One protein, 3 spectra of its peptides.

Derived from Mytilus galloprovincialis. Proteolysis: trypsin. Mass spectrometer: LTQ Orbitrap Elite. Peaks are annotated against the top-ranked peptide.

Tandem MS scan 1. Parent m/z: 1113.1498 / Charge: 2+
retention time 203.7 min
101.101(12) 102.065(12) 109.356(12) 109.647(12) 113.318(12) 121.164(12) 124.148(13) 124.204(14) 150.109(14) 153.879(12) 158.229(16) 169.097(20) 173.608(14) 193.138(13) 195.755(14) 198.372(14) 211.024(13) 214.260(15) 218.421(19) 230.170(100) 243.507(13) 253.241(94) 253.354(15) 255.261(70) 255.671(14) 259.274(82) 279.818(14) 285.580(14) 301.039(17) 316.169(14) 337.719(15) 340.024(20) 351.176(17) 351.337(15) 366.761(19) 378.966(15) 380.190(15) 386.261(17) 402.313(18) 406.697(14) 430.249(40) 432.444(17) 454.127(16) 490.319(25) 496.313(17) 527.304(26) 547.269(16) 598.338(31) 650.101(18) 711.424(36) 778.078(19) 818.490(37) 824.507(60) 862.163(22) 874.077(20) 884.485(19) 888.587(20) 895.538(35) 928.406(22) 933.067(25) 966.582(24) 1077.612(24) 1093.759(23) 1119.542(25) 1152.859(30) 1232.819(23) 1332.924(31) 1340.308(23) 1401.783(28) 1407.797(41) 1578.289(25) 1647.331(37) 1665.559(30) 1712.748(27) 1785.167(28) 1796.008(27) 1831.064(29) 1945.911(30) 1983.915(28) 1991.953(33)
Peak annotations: 490.319 y2 | 818.490 y5 | 1401.783 y11 | 430.249 b2 | 527.304 b3 | 598.338 b4 | 711.424 b5 | 824.507 b6 | 895.538 b7 | 966.582 b8 | 1407.797 b12 | 1077.612 b9-NH3 | 230.170 whole tag
Putative peptide: [TMT6plex]-AEPALLAAQEALNTLNK[TMT6plex] (0.99)

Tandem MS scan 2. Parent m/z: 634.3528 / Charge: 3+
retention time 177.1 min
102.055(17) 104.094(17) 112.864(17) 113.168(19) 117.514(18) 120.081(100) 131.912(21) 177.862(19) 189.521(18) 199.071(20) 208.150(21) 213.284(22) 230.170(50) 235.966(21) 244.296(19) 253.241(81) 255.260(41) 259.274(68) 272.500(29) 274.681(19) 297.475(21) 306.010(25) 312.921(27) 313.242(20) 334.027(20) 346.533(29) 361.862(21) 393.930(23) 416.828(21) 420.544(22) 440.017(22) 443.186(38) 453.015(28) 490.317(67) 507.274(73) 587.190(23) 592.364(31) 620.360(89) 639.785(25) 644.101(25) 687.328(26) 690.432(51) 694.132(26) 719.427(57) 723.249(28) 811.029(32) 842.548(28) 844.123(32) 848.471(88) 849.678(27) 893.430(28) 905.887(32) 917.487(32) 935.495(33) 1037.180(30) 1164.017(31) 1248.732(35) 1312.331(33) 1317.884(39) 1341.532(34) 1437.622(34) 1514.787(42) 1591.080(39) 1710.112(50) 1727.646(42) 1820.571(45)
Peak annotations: 490.317 y2 | 690.432 y4 | 507.274 b2 | 620.360 b3 | 719.427 b4 | 848.471 b5 | 935.495 b6 | 917.487 b6-H2O | 592.364 a3 | 102.055 Imm-E | 120.081 Imm-F | 230.170 whole tag
Putative peptide: [TMT6plex]-YNIVESFESLNK[TMT6plex] (0.99)

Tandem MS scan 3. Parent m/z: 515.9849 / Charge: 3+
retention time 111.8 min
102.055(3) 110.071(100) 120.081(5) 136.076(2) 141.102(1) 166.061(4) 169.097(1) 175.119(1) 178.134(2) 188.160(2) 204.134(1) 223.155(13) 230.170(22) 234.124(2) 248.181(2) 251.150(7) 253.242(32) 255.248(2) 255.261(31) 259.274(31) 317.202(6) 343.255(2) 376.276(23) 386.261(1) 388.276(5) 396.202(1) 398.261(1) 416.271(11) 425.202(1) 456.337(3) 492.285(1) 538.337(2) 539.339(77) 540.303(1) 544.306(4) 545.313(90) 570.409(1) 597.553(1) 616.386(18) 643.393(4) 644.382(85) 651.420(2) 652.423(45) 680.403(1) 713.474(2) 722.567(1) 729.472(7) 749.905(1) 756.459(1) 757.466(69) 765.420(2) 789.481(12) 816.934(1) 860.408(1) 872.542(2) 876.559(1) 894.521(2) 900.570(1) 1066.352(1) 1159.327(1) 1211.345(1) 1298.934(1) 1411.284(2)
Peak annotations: 376.276 y1 | 539.339 y2 | 652.423 y3 | 789.481 y4 | 317.202 b1 | 416.271 b2 | 545.313 b3 | 644.382 b4 | 757.466 b5 | 894.521 b6 | 398.261 b2-H2O | 388.276 a2 | 616.386 a4 | 729.472 a5 | 223.155 internal-LH-CO | 251.150 internal-LH | 102.055 Imm-E | 110.071 Imm-H | 136.076 Imm-Y | 230.170 whole tag
Putative peptide: [TMT6plex]-SVEVLHIYK[TMT6plex] (0.99)

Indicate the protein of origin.
Dynein heavy chain, axonemal (MGAL_10B063050, A0A8B6DPS1).